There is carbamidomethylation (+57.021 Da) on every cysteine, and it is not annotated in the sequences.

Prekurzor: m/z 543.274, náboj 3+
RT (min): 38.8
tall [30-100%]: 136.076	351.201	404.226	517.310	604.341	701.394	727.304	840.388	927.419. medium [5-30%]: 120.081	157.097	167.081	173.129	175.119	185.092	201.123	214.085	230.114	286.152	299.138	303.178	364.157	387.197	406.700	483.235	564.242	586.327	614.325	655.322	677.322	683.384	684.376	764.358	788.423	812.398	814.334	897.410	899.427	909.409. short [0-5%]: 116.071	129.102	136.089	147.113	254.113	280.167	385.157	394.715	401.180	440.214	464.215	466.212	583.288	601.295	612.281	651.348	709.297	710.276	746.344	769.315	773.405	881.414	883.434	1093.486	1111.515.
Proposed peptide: YYREDLSPSITQR 0.99
Molecular formula: C71H110N20O24 | Calculated monoisotopic mass: 1626.8002 Da | Share of listed intensity explained: 84% | Cleavages seen: 11 of 12 | Measured neutral mass: 1626.800 Da
Ions assigned:
701.39 y6
604.34 y5
727.30 b5
136.08 immonium Y
351.20 y6 2+
517.31 y4
404.23 y3
927.42 b7
840.39 b6
899.43 a7
175.12 y1
157.10 int. SP-CO
909.41 b7-H2O
185.09 int. SP
564.24 int. YRED
788.42 y7
683.38 y6-H2O
299.14 a2
364.16 b5 2+
387.20 y3-NH3
167.08 int. SP-H2O
586.33 y5-H2O
201.12 int. LS
230.11 int. TQ
286.15 y2-NH3
812.40 a6
303.18 y2
173.13 int. LS-CO
483.24 b3
401.18 int. RED
612.28 b4
1093.49 b9-H2O
464.22 b7 2+
1111.52 b9
709.30 b5-H2O
651.35 y11 2+
710.28 b5-NH3
466.21 b3-NH3
394.72 y7 2+

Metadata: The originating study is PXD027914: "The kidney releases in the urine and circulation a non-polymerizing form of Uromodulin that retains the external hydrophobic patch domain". Origin (species): Homo sapiens. The sample: material: urine; method: Orbitrap Exploris 480, FAIMS 3 compensation voltages, 180 min gradient. Enzyme: trypsin. These are HCD spectra.